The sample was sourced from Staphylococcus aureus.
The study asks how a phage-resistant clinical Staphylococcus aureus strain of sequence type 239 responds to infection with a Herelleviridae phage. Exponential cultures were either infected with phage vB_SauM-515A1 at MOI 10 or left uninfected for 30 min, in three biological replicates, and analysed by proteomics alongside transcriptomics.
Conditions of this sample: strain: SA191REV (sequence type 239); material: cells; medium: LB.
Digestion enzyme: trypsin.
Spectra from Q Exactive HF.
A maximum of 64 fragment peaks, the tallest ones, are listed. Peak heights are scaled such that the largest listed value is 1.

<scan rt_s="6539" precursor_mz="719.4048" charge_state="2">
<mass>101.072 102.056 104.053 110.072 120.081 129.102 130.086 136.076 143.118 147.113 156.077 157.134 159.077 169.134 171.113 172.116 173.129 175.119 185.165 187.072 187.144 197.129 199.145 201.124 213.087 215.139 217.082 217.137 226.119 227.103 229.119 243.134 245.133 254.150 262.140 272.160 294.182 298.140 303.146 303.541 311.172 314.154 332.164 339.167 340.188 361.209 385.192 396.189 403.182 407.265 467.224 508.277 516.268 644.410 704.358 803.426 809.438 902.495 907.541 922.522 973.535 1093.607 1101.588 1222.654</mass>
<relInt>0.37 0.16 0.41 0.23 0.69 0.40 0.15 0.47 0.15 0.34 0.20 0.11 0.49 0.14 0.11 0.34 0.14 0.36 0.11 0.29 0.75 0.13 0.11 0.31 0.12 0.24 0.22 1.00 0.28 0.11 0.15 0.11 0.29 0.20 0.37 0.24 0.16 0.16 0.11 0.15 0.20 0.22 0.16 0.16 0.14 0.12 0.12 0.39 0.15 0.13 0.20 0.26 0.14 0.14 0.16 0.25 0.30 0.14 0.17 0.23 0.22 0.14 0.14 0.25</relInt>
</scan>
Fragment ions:
y1 +K	147.11
y2 +F	294.18
y3 +L	407.27
y7	809.44
y8 +I	922.52
b2 +ML	245.13
b3 +S	332.16
y1-H2O	129.10
y1-NH3	130.09
b3-H2O	314.15
b4-H2O	385.19
a2	217.14
internal LSA-H2O	254.15
internal LSA	272.16
internal ISDS	403.18
M immonium	104.05
F immonium	120.08
Leading candidate: MLSAIISDSLLFK
Assignment confidence: 0.99
Modified residues: none | Formula: C66H112N14O19S | Monoisotopic mass: 1436.7949 Da | Protein: Probable manganese-dependent inorganic pyrophosphatase (ppaC, P65752) | Position in protein: 142-154 | Taxon: Staphylococcus aureus